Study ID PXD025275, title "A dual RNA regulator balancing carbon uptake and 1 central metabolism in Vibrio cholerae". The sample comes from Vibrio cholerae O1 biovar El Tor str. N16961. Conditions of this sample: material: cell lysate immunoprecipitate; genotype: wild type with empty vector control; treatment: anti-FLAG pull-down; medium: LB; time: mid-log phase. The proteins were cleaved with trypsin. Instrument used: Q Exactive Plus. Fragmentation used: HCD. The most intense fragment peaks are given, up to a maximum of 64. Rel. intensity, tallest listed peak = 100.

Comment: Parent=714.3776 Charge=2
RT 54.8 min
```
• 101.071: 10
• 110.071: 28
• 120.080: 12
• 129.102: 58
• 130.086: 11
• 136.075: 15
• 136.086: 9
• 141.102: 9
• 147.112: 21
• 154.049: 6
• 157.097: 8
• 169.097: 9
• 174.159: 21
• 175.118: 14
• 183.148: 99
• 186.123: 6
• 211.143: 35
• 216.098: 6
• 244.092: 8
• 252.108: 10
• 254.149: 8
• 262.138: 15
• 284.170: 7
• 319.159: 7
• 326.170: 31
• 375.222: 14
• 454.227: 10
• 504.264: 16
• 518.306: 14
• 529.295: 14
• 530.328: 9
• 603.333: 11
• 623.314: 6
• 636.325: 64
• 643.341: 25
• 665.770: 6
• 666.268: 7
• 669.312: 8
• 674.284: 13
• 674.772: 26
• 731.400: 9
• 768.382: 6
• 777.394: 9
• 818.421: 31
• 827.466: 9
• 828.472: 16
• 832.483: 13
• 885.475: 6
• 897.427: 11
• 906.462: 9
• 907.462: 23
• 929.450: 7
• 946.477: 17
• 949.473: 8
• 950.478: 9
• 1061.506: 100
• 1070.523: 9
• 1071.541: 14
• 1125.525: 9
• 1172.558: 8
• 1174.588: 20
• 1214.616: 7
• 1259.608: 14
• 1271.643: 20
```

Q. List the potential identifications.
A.
  GVPIDQSQVELDK: probable, 90%

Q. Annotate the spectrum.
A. Imm-Q 101.071; a2 129.102; y1-NH3 130.086; y1 147.112; b2 157.097; int PI-CO 183.148; int PI 211.143; int QS 216.098; int DQ 244.092; b3 254.149; y2 262.138; int PID 326.170; y3 375.222; int PIDQ 454.227; y4 504.264; y5 603.333; y11^2 636.325; int PIDQSQ 669.312; y7 818.421; b9-H2O 906.462; y8-NH3 929.450; y8 946.477; y9 1061.506; y10 1174.588; y11 1271.643

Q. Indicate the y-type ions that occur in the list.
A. y1, y2, y3, y4, y5, y7, y8, y9, y10 and y11.

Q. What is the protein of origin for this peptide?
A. Nucleoside permease (VC_A0179, Q9KMY7), residues 216 to 228.

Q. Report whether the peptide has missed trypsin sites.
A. No, none.